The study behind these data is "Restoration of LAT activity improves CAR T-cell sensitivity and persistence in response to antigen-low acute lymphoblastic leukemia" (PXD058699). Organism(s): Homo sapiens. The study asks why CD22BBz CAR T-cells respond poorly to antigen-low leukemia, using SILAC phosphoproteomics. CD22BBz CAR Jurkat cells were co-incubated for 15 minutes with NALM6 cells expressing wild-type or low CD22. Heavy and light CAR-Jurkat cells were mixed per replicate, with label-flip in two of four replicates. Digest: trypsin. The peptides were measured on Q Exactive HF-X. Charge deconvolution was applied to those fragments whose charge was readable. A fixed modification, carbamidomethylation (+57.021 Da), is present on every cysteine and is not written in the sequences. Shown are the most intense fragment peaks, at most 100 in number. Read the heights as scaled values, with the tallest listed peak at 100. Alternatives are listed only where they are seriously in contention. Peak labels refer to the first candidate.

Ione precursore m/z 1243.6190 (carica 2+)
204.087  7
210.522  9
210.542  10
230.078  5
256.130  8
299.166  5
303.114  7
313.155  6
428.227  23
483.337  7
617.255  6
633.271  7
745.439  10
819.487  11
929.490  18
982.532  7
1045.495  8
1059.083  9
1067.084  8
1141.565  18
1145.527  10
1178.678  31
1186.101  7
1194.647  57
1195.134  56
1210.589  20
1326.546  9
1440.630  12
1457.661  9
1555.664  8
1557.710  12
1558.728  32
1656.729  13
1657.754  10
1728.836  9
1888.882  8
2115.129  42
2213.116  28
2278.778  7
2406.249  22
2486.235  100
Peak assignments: 256.130 = b3-H2O, 819.487 = y7, 929.490 = b9, 982.532 = y8, 1141.565 = b11, 1178.678 = y10, 1194.647 = precursor-H3PO4^2+, 1210.589 = b12-H3PO4, 2115.129 = y19-H3PO4, 2213.116 = y19, 2486.235 = precursor
Likeliest peptide: ATTPPNQGR[Label:13C(6)]PDS[Phospho]PVYANLQELK[Label:2H(4)] (high)
PTMs: a heavy SILAC label on R9, phosphorylation on S12 and a SILAC label on K22
Molecular formula: C98[13C]6H163[2H]4N30O38P
Calculated monoisotopic mass: 2485.2248 Da